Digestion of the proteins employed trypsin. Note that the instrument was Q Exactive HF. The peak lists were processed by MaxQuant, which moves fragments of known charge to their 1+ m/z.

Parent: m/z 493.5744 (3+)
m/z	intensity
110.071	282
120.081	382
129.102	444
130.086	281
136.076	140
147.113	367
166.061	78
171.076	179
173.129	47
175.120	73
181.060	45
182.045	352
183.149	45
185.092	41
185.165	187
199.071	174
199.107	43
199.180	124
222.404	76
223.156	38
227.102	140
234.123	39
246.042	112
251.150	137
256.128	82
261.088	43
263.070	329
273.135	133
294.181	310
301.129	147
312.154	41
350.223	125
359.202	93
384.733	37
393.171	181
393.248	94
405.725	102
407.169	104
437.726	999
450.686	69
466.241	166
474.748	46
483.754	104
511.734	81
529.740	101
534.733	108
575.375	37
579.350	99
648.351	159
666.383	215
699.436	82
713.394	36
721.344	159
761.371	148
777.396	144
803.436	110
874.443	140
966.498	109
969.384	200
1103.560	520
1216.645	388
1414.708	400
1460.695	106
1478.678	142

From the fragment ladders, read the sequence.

With a charge of 3+, the precursor at m/z 493.5744 amounts to 1477.701 Da as a neutral molecule.

We read the y series from the C-terminus, starting from water plus a proton (19.018):
y1 147.113: +128.095 = K
y2 294.181: +147.068 = F
y3 393.248: +99.067 = V
y5 579.350: +186.102 = a mass that would fit S + V
y6 666.383: +87.033 = S
y7 803.436: +137.053 = H
y8 966.498: +163.062 = Y
y9 1103.560: +137.062 = H
y10 1216.645: +113.085 = L/I
Last y ion to whole peptide (MH+): 262.06 = a mass that would fit D + M(+15.99), or M + M

These steps get as far as [262.06 Da]LHYHS[186.102 Da]VFK, leaving the gaps open. L is written for L/I.

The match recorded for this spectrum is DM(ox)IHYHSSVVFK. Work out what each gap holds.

DM(ox) weighs 262.062, for the gap of 262.06.
SV weighs 186.100, for the gap of 186.102.
Peptide mass: 1477.702 Da (calculated).

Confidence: 99%
Fragment assignments: 110.071 (imm. H); 120.081 (imm. F); 129.102 (y1-H2O); 130.086 (y1-NH3); 136.076 (imm. Y); 147.113 (y1); 199.071 (b2-CH4SO); 223.156 (IH-CO internal); 251.150 (IH internal); 263.070 (b2); 273.135 (HY-CO internal); 294.181 (y2); 301.129 (HY internal); 312.154 (b3-CH4SO); 393.248 (y3); 407.169 (b6^2); 450.686 (b7^2); 474.748 (y8-H2O^2); 483.754 (y8^2); 534.733 (b9-H2O^2); 579.350 (y5); 666.383 (y6); 803.436 (y7); 966.498 (y8); 969.384 (b8-H2O); 1103.560 (y9); 1216.645 (y10)